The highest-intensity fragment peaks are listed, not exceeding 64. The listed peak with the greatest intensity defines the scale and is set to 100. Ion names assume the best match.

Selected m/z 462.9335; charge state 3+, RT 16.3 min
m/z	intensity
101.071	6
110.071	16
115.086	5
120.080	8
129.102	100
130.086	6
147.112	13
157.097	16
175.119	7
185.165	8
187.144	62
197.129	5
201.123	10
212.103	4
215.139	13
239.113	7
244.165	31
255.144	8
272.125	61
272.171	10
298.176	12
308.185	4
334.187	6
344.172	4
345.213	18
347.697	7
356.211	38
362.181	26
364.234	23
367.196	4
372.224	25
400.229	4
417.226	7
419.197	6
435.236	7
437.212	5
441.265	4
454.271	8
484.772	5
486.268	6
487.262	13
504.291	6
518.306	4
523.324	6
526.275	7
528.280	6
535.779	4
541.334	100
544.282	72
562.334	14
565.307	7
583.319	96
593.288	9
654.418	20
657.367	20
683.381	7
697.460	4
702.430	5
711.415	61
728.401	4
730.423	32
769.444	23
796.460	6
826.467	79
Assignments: 101.07 (immonium Q), 110.07 (immonium H), 175.12 (y_1), 255.14 (y_2-NH3), 272.17 (y_2), 364.23 (b_3), 400.23 (y_3), 487.26 (y_4), 526.28 (y_5-H2O), 544.28 (y_5), 562.33 (b_5), 657.37 (y_6), 702.43 (a_7), 728.40 (y_7), 730.42 (b_7)
Sequence: LLHPTPALGSQPR
Posterior probability: 0.99
Modified residues: none; Molecular formula: C62H103N19O17; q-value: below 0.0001; Taxon: Akkermansia muciniphila; Precursor neutral mass: 1385.779 Da
Further peaks fit a co-eluting peptide: VGDIPVTPK/2 at m/z 463.27, with 147.11 (y_1), 157.10 (b_2), 244.17 (y_2), 272.13 (b_3), 345.21 (y_3), 541.33 (y_5), 654.42 (y_6), 769.44 (y_7), 826.47 (y_8)

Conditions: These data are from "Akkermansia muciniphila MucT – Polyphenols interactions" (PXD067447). Sample origin: Akkermansia muciniphila ATCC BAA-835. Conditions of this sample: strain: MucT (ATCC BAA-835); material: cells; medium: basal medium; treatment: vehicle control; time: 21 h. Proteins were proteolysed with trypsin. MS2 spectra: HCD, acquired on Orbitrap Exploris 480.